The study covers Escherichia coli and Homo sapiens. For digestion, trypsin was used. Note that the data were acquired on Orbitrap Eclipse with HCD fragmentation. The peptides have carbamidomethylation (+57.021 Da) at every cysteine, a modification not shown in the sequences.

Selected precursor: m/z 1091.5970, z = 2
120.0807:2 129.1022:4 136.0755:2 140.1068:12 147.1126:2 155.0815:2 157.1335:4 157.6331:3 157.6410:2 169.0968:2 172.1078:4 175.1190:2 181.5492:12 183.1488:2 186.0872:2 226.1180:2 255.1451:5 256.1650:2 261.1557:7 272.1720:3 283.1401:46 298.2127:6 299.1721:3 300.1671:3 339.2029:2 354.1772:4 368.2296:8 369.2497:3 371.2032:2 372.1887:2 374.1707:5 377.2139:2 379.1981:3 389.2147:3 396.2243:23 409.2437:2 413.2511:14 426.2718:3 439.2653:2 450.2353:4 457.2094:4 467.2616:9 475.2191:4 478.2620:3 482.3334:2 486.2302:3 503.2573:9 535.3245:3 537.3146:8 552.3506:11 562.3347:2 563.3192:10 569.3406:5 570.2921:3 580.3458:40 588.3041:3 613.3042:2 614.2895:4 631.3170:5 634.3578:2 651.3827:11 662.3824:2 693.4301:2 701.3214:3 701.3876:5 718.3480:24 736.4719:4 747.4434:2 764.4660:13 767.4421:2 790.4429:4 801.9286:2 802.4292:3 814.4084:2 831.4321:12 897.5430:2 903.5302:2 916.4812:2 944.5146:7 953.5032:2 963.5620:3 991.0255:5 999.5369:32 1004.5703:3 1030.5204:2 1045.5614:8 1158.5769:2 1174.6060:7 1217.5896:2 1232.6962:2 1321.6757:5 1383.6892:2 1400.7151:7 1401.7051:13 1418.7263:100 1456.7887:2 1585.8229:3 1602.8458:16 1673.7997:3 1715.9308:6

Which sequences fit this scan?
ALPGQLK[Propionyl]PFETLLSQNQGGK (strong, 90%)

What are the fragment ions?
147.1126 -> y1+, 261.1557 -> y3+, 389.2147 -> y4+, 503.2573 -> y5+, 631.3170 -> y6+, 718.3480 -> y7+, 831.4321 -> y8+, 944.5146 -> y9+, 1045.5614 -> y10+, 1174.6060 -> y11+, 1321.6757 -> y12+, 1418.7263 -> y13+, 1602.8458 -> y14+, 801.9286 -> y14++, 1715.9308 -> y15+, 999.5369 -> y18++, 339.2029 -> b4+, 467.2616 -> b5+, 580.3458 -> b6+, 764.4660 -> b7+, 129.1022 -> y1-H2O+, 371.2032 -> y4-H2O+, 372.1887 -> y4-NH3+, 486.2302 -> y5-NH3+, 614.2895 -> y6-NH3+, 701.3214 -> y7-NH3+, 814.4084 -> y8-NH3+, 1400.7151 -> y13-H2O+, 1401.7051 -> y13-NH3+, 1585.8229 -> y14-NH3+, 991.0255 -> y18-NH3++, 450.2353 -> b5-NH3+, 562.3347 -> b6-H2O+, 563.3192 -> b6-NH3+, 747.4434 -> b7-NH3+, 767.4421 -> b14-H2O++, 157.1335 -> a2+, 439.2653 -> a5+, 552.3506 -> a6+, 736.4719 -> a7+, 155.0815 -> int(PG), 186.0872 -> int(GQ), 283.1401 -> int(PGQ), 298.2127 -> int(LK[Propionyl]), 299.1721 -> int(GQL), 374.1707 -> int(PFE), 396.2243 -> int(LPGQ), 426.2718 -> int(QLK[Propionyl]), 475.2191 -> int(PFET), 588.3041 -> int(PFETL), 701.3876 -> int(PFETLL), 120.0807 -> imm(F), 802.4292 -> y14++ isotope